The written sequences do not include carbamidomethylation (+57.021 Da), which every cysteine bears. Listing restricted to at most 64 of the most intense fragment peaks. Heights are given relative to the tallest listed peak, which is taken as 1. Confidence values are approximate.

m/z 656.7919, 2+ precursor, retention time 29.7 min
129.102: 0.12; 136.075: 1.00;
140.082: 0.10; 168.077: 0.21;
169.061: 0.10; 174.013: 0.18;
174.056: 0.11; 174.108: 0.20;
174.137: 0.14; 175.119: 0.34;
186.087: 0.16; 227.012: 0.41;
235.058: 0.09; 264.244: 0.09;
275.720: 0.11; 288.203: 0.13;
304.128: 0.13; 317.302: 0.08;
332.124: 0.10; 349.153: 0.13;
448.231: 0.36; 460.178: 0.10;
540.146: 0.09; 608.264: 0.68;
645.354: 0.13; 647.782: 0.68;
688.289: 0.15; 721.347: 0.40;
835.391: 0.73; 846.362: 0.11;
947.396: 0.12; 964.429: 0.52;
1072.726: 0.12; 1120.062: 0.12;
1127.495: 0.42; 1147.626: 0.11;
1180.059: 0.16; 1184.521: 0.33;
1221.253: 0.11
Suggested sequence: QGYENLCCLR, probability 99%
Molecular formula: C53H85N17O18S2
Monoisotopic mass: 1311.5700 Da
Error: -0.6 ppm
Explained intensity: 70%
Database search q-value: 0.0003
Source protein: Protein BUD31 homolog (BUD31, P41223)
Residues whose order the peaks leave open: none
Identified fragments: imm. Y = 136.075, b2-18 = 168.077, b2-17 = 169.061, y1 = 175.119, b2 = 186.087, y2 = 288.203, b3-17 = 332.124, b3 = 349.153, y3 = 448.231, b4-18 = 460.178, y4 = 608.264, precursor-18^2+ = 647.782, b6-17 = 688.289, y5 = 721.347, y6 = 835.391, y7 = 964.429, y8 = 1127.495, y9 = 1184.521

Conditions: The sample was prepared from Homo sapiens. Recorded for this sample: treatment: bait: KAT6A-P300 fusion. Proteolysis was carried out with trypsin. Mass spectrometer Orbitrap Exploris 480, fragmentation HCD.